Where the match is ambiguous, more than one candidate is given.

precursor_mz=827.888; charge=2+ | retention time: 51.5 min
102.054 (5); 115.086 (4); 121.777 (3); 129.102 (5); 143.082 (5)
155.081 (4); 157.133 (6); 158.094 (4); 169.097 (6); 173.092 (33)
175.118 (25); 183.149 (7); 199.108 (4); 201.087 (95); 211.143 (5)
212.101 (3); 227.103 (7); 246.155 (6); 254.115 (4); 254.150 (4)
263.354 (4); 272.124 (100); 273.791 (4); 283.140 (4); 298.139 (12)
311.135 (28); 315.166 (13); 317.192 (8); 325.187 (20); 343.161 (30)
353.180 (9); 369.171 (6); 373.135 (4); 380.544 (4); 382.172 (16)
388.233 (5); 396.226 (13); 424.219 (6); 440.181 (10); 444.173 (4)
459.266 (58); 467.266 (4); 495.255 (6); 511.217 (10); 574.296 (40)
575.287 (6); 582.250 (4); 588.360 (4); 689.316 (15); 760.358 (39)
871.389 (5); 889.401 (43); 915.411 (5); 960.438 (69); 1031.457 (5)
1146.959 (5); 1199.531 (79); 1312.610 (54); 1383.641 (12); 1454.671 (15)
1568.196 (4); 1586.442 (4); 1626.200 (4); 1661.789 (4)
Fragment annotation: 102.054 = immonium E, 115.086 = int. AA-CO, 143.082 = int. AA, 158.094 = y1-NH3, 173.092 = a2, 175.118 = y1, 201.087 = b2, 246.155 = y2, 254.115 = b3-H2O, 272.124 = b3, 311.135 = int. D[Dehydrated]AAA, 315.166 = a4, 317.192 = y3, 343.161 = b4, 353.180 = int. AAID[Dehydrated], 373.135 = int. ADDA, 388.233 = y4, 459.266 = y5, 574.296 = y6, 689.316 = y7, 760.358 = y8, 871.389 = y9-H2O, 889.401 = y9, 960.438 = y10, 1199.531 = y13, 1312.610 = y14, 1383.641 = y15, 1454.671 = y16
Proposed sequence: AEAAID[Dehydrated]AAAEADDAAAAR (highly likely, 90%)
PTMs: dehydration on D6 | Explained intensity: 79% | Bonds covered: 14 of 17 | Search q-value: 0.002

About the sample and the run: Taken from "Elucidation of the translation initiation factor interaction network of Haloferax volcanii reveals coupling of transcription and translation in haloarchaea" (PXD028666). The sample under study is from Haloferax volcanii. Conditions of this sample: material: cytoplasmic extract, nickel affinity eluate; extract: His6-tag co-affinity isolation, tryptic digest. Cleaved with trypsin. Measured on LTQ Orbitrap Velos (HCD).